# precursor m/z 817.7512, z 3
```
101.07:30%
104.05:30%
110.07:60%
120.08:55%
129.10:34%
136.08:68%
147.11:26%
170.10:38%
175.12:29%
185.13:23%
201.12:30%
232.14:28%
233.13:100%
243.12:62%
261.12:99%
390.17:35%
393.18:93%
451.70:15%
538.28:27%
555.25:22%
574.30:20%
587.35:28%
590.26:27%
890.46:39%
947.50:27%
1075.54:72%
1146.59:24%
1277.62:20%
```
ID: LAQYRSEVQAMVGQSTDELLGR (probable, 90%)
Modified residues: none
Elemental formula: C103H171N31O36S
Theoretical neutral mass: 2450.2224 Da
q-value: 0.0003
Protein match: Apolipoprotein E (APOE, F6VBP9)
Residues: 130-151
Species: Equus caballus
Precursor neutral mass: 2450.232 Da
Ion assignments:
```
101.07:30% <Q immonium>
104.05:30% <M immonium>
110.07:60% <n/a>
120.08:55% <n/a>
129.10:34% <n/a>
136.08:68% <Y immonium>
147.11:26% <n/a>
170.10:38% <n/a>
175.12:29% <y1>
185.13:23% <b2>
201.12:30% <n/a>
232.14:28% <y2>
233.13:100% <n/a>
243.12:62% <n/a>
261.12:99% <n/a>
390.17:35% <n/a>
393.18:93% <n/a>
451.70:15% <n/a>
538.28:27% <b9++>
555.25:22% <n/a>
574.30:20% <n/a>
587.35:28% <y5>
590.26:27% <n/a>
890.46:39% <y8>
947.50:27% <b8>
1075.54:72% <n/a>
1146.59:24% <b10>
1277.62:20% <b11>
```

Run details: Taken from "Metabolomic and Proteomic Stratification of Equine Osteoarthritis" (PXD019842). Sample: Equus caballus. Conditions of this sample: material: synovial fluid; extract: ProteoMiner depleted. Enzyme used for proteolysis: trypsin. These spectra were measured on Q Exactive.